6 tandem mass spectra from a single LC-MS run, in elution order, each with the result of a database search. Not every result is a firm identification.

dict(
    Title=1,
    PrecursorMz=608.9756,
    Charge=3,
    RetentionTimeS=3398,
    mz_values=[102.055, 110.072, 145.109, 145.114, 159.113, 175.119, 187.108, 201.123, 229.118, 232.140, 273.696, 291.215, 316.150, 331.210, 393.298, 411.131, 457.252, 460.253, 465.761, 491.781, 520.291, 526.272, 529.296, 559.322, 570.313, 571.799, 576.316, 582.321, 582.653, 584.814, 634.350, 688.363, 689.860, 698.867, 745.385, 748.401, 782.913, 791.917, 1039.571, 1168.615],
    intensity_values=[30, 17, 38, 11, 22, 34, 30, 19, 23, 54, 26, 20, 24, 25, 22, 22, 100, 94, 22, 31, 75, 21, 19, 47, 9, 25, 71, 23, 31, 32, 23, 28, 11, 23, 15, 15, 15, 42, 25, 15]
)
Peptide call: (itraq4)-SVEVEGPSK(itraq4)S(ph)PQGR (95%)
Assigned peaks: 102.055 imm(E), 145.109 whole tag, 175.119 y1, 201.123 int. VE-CO, 229.118 int. VE, 232.140 b1, 331.210 b2, 457.252 y4, 460.253 b3, 491.781 y8-H3PO4 2+, 520.291 y9-H3PO4 2+, 526.272 y5-H3PO4, 559.322 b4, 576.316 precursor-H3PO4 3+, 584.814 y10-H3PO4 2+, 634.350 y11-H3PO4 2+, 688.363 b5, 698.867 y12-H3PO4 2+, 745.385 b6, 748.401 b12-H3PO4 2+, 1039.571 y9-H3PO4, 1168.615 y10-H3PO4

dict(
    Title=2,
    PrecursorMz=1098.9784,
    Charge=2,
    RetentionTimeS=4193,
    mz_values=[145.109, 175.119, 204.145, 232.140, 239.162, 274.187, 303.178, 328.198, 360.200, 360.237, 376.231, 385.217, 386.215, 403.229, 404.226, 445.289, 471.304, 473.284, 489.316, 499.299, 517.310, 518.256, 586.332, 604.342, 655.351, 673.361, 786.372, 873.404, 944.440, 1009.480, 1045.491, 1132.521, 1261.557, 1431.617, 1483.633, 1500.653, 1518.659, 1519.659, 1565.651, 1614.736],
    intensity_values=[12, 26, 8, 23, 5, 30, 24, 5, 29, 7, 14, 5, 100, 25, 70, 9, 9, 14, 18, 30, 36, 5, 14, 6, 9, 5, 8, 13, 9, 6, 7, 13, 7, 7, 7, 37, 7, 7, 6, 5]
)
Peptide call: (itraq4)-SATLSS(ph)TESTASGM(ox)QDEVR (45%); (itraq4)-SATLSSTES(ph)TASGM(ox)QDEVR (20%); (itraq4)-SATLSST(ph)ESTASGM(ox)QDEVR (15%); (itraq4)-SATLSSTESTAS(ph)GM(ox)QDEVR (10%)
Assigned peaks, taking the likeliest candidate: 145.109 whole tag, 175.119 y1, 204.145 a1, 232.140 b1, 274.187 y2, 303.178 b2, 376.231 a3, 385.217 y3-H2O, 386.215 b3-H2O, 403.229 y3, 404.226 b3, 489.316 a4, 499.299 b4-H2O, 517.310 b4, 518.256 y4, 586.332 b5-H2O, 604.342 b5, 673.361 b6-H3PO4, 786.372 y7-CH4SO, 873.404 y8-CH4SO, 944.440 y9-CH4SO, 1045.491 y10-CH4SO, 1132.521 y11-CH4SO, 1261.557 y12-CH4SO

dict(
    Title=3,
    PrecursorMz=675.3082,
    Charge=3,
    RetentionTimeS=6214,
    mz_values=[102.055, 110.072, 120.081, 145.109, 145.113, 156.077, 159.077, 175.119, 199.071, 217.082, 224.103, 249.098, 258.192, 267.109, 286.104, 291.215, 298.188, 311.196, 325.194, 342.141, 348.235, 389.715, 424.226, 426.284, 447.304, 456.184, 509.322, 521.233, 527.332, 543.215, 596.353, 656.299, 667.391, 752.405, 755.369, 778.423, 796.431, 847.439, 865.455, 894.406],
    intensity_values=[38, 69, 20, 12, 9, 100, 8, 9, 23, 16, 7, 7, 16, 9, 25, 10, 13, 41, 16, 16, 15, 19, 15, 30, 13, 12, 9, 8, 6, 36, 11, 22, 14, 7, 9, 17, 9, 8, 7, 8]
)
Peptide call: (itraq4)-LPATS(ph)AESESAVISNGEH selected as M+1 (90%)
Assigned peaks: 102.055 imm(E), 110.072 imm(H), 145.109 whole tag, 156.077 y1, 159.077 int. SA, 199.071 int. ES-H2O, 217.082 int. ES, 258.192 b1, 267.109 y2-H2O, 342.141 y3, 426.284 b3, 456.184 y4, 509.322 b4-H2O, 527.332 b4, 543.215 y5, 596.353 b5-H3PO4, 656.299 y6, 667.391 b6-H3PO4, 755.369 y7, 796.431 b7-H3PO4, 894.406 b7

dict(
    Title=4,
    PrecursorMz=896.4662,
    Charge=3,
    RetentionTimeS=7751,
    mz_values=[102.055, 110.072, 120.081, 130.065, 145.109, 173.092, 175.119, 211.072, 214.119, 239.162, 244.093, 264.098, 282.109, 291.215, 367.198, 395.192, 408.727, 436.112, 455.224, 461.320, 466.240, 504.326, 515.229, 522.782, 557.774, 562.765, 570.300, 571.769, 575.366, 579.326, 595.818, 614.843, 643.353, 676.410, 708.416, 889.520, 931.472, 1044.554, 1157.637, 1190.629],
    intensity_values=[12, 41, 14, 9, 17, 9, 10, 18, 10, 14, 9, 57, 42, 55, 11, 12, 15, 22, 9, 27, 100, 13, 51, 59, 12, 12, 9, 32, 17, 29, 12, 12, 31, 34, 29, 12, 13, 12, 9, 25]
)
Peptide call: (itraq4)-TK(itraq4)S(ph)NDDLLAGMAGGVNVTNGIK(itraq4) (50%); (itraq4)-T(ph)K(itraq4)SNDDLLAGMAGGVNVTNGIK(itraq4) (50%)
Assigned peaks, taking the likeliest candidate: 145.109 whole tag, 214.119 int. VN, 291.215 y1, 408.727 b5-H3PO4 2+, 461.320 y3, 466.240 b6-H3PO4 2+, 515.229 b6 2+, 522.782 b7-H3PO4 2+, 562.765 b7-H2O 2+, 571.769 b7 2+, 575.366 y4, 579.326 b8-H3PO4 2+, 614.843 b9-H3PO4 2+, 643.353 b10-H3PO4 2+, 676.410 y5, 889.520 y7, 931.472 b6-H3PO4, 1044.554 b7-H3PO4, 1157.637 b8-H3PO4

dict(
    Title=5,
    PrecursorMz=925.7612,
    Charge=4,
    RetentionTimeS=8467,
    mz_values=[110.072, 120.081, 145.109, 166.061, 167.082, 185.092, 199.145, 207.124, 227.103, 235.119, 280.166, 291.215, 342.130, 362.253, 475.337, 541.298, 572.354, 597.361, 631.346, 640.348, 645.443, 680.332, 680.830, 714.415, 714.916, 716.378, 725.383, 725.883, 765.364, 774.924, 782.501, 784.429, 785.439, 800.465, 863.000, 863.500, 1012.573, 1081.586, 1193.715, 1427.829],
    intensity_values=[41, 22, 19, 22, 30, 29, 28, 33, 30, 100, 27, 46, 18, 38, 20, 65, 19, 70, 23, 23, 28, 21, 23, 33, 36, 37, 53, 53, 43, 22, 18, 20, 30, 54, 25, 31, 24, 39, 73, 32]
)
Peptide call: (itraq4)-NIRQEINS(ph)PTSTVVVIPSIPHPSLNHGLLAK(itraq4) (90%)
Assigned peaks: 110.072 imm(H), 145.109 whole tag, 167.082 int. PS-H2O, 185.092 int. PS, 199.145 int. VV, 207.124 int. PH-CO, 235.119 int. PH, 291.215 y1, 362.253 y2, 475.337 y3, 541.298 b8-H3PO4 2+, 597.361 y10 2+, 640.348 b10-H3PO4 2+, 645.443 y5, 680.332 b10-H2O 2+, 680.830 b10-NH3 2+, 714.415 y12 2+, 714.916 y12 2+ iso1, 782.501 y6, 785.439 b5, 863.000 y15 2+, 863.500 y15 2+ iso1, 1012.573 b7, 1081.586 b8-H3PO4, 1193.715 y10, 1427.829 y12

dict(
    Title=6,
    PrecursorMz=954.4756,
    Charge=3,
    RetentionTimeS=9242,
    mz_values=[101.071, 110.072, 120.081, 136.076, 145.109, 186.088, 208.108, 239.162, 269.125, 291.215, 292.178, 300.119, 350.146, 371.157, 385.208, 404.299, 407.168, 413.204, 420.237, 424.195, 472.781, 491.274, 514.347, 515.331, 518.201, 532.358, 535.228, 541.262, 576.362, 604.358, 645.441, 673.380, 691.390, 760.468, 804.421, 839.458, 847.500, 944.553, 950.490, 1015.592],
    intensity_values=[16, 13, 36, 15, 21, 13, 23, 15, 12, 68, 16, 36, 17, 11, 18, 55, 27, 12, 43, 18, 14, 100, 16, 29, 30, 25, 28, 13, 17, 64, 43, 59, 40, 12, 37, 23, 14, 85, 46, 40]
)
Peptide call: (itraq4)-FQALSMQSS(ph)PNGQFVAPSDIQLK(itraq4) (85%); (itraq4)-FQALSMQS(ph)SPNGQFVAPSDIQLK(itraq4) (10%)
Assigned peaks, taking the likeliest candidate: 101.071 imm(Q), 120.081 imm(F), 145.109 whole tag, 186.088 int. GQ, 269.125 int. PNG, 291.215 y1, 292.178 b1, 300.119 int. PSD, 371.157 int. APSD, 404.299 y2, 413.204 int. PSDI, 420.237 b2, 472.781 y7 2+, 491.274 b3, 514.347 y3-H2O, 515.331 y3-NH3, 532.358 y3, 541.262 int. PSDIQ, 576.362 a4, 604.358 b4, 645.441 y4, 673.380 b5-H2O, 691.390 b5, 760.468 y5, 804.421 b6-H2O, 847.500 y6, 944.553 y7, 950.490 b7, 1015.592 y8

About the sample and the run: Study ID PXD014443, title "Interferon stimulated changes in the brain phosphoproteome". Organism(s): Mus musculus. The sample: material: primary astrocytes; extract: singly phosphorylated peptides; fraction: 2. Digestion of the proteins employed trypsin. MS used: Q Exactive.